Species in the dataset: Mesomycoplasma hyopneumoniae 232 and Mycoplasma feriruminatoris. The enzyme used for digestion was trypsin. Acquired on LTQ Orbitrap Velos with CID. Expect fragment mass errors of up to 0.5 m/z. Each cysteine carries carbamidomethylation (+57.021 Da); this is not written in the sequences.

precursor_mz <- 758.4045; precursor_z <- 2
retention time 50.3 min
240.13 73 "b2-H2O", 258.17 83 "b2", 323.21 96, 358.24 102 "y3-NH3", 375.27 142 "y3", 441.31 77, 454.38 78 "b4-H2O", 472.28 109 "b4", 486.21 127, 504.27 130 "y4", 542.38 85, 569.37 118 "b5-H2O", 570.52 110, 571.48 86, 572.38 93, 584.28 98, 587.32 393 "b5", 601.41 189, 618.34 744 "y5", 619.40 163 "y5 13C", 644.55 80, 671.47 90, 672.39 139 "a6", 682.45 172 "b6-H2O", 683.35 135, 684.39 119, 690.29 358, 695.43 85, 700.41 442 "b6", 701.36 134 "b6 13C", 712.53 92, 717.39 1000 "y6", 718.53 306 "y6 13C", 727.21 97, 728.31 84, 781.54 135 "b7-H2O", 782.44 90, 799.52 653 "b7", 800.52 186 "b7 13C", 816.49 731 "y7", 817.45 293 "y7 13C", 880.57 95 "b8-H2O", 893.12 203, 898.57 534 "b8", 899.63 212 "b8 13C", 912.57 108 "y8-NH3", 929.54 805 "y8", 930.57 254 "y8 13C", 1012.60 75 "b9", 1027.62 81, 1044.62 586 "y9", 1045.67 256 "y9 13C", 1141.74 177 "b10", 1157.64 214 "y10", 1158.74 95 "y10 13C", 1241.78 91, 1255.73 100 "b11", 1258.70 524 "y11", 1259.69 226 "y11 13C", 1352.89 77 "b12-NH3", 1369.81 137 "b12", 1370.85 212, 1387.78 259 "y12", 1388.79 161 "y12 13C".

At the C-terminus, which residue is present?
K, that is, lysine.

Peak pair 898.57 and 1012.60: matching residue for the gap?
Difference 114.03, in line with asparagine (N) (residue mass 114.04).

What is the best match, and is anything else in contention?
{"KETLDLVVNENNK": 0.99}

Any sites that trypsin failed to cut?
Count: 1. Location: after K1.

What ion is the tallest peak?
m/z 717.39, ion y6, the last 6 residues (VNENNK), charge 1+.